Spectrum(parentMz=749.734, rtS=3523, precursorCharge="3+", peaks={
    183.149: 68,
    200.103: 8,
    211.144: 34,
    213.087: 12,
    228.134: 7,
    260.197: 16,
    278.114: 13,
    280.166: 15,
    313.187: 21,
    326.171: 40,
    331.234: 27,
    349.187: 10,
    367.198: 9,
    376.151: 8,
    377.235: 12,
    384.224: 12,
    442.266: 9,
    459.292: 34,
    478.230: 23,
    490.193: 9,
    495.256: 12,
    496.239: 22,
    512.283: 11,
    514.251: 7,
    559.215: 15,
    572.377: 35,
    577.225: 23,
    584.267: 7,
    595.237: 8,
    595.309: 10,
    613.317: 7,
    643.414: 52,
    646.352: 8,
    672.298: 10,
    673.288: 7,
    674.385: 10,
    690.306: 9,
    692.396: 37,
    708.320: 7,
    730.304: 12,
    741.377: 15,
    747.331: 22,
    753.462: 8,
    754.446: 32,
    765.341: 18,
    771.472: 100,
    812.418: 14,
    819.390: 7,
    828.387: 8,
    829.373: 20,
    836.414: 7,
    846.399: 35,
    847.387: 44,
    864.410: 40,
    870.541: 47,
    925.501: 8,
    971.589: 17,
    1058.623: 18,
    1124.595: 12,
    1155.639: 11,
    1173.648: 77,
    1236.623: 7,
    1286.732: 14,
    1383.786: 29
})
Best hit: ETYNSLGVPIS[Formyl]STVQAIQAIK (confidence 85%)
Modified residues: formylation on S11; Backbone bonds with an ion: 15 of 20; Protein match: Allophycocyanin beta chain (apcB, Q01952); Location: 114-134; Protein's organism: Synechocystis sp.
Peak assignments: internal PI-CO (183.149); internal QA (200.103); internal PI (211.144); b2-H2O (213.087); internal VQ (228.134); y2 (260.197); internal YN (278.114); internal QAI (313.187); internal PIS[Formyl] (326.171); y3 (331.234); b3-H2O (376.151); internal AIQA (384.224); y4-NH3 (442.266); y4 (459.292); internal YNSL (478.230); b4-H2O (490.193); internal PIS[Formyl]ST (514.251); y5 (572.377); b5-H2O (577.225); b5 (595.237); internal PIS[Formyl]STV (613.317); y6 (643.414); b6-H2O (690.306); y13²⁺ (692.396); b6 (708.320); b7-H2O (747.331); y7-NH3 (754.446); b7 (765.341); y7 (771.472); a8 (836.414); b8-H2O (846.399); b8-NH3 (847.387); b8 (864.410); y8 (870.541); y9 (971.589); y10 (1058.623); y11-H2O (1155.639); y11 (1173.648); y12 (1286.732); y13 (1383.786)

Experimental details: Organism of origin: Synechocystis sp. PCC 6803 substr. GT-I. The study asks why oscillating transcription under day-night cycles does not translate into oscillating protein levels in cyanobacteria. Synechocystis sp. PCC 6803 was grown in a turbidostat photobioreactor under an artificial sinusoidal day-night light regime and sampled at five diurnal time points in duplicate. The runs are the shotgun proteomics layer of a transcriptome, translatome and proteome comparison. Sample conditions: strain: PCC 6803 substrain GT-I; material: cells; medium: BG-11; setting: turbidostat photobioreactor, artificial day-night light regime, 7% CO2. The proteins underwent trypsin digestion. Mass spectrometer: Q Exactive HF. Fragmentation method: HCD.